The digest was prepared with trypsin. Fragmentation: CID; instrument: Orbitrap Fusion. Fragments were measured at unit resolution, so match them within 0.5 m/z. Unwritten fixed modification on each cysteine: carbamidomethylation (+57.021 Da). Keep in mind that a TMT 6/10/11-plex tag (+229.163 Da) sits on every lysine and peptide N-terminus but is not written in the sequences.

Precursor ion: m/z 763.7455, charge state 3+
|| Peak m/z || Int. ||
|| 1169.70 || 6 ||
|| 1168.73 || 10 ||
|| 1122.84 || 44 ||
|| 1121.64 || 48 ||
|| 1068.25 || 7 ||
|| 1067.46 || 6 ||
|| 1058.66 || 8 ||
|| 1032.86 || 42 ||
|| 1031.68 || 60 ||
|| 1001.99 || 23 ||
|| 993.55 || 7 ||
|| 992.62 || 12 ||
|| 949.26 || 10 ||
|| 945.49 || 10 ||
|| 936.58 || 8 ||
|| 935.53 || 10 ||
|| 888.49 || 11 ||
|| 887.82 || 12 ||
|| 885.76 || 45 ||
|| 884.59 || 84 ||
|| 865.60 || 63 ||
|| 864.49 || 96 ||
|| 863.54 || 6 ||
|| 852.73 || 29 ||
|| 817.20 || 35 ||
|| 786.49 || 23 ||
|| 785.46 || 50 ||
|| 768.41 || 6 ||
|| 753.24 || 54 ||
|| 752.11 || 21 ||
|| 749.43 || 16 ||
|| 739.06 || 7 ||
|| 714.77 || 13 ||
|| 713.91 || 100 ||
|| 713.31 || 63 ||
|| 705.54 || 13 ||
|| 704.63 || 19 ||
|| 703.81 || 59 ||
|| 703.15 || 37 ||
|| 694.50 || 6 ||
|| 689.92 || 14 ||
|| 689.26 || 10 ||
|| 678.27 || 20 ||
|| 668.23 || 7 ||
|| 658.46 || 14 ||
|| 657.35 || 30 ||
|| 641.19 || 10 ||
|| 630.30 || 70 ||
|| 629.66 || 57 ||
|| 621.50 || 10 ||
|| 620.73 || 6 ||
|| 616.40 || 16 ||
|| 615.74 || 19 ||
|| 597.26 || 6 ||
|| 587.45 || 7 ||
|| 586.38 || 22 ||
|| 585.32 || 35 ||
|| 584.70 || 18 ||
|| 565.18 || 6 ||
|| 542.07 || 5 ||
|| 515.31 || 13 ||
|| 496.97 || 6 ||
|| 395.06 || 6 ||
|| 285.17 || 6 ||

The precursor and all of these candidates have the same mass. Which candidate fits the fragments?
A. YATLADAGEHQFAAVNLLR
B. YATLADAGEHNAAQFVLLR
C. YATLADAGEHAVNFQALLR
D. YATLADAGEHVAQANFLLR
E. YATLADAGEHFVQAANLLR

Answer: E
b and y ions matched to peaks: 16 for A, 14 for B, 15 for C, 15 for D and 24 for E.

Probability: 0.99
Peak labels:
515.31  y4
585.32  y10^2+
586.38  y5
587.45  y5 isotope
630.30  b10^2+
657.35  y6
658.46  y6 isotope
678.27  y12^2+ or b4
694.50  b11-18^2+
703.81  b11^2+
713.31  y13^2+
749.43  b5
753.24  b12^2+
768.41  y7-17
785.46  y7
786.49  y7 isotope
817.20  b13^2+
852.73  b14^2+
864.49  b6
865.60  b6 isotope
884.59  y8
885.76  y8 isotope
887.82  b15^2+
935.53  b7
936.58  b7 isotope
949.26  y18^2+
992.62  b8 or b17-18^2+
1001.99  b17^2+
1031.68  y9
1032.86  y9 isotope
1121.64  b9
1168.73  y10
1169.70  y10 isotope